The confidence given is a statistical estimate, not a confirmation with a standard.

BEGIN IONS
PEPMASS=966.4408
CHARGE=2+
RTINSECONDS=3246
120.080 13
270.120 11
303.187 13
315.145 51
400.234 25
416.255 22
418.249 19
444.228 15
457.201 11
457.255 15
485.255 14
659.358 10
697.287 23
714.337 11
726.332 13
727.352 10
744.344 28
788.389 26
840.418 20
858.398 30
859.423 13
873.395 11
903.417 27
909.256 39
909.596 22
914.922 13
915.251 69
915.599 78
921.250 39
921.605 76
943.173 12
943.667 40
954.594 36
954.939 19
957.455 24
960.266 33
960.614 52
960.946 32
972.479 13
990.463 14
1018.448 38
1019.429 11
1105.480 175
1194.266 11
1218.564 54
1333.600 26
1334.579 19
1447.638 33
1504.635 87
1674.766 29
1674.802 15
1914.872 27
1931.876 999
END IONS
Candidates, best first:
- WAGLGNDISDDQ[Deamidated]QDIQR [85%]
- WAGLGNDISDDQQ[Deamidated]DIQR [15%]
Calculated mass: 1930.8657 Da
Precursor error: +0.7 ppm
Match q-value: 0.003
Stretches of unproven order: Q13-D14, I15-R17
Annotation under the best match: b(3) 315.15 | y(3) 416.26 | a(5) 457.26 | b(5) 485.26 | y(5) 659.36 | b(7)-NH3 697.29 | y(6) 788.39 | y(16)(2+) 873.40 | y(7) 903.42 | y(8) 1018.45 | y(9) 1105.48 | y(10) 1218.56 | y(11) 1333.60 | y(12) 1447.64 | y(13) 1504.64 | y(15) 1674.77 | parent 1931.88

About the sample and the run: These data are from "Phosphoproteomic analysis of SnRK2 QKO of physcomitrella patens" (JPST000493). Conditions of this sample: organism: Physcomitrella patens. The peptides come from proteins digested with trypsin. Acquisition instrument: TripleTOF 5600.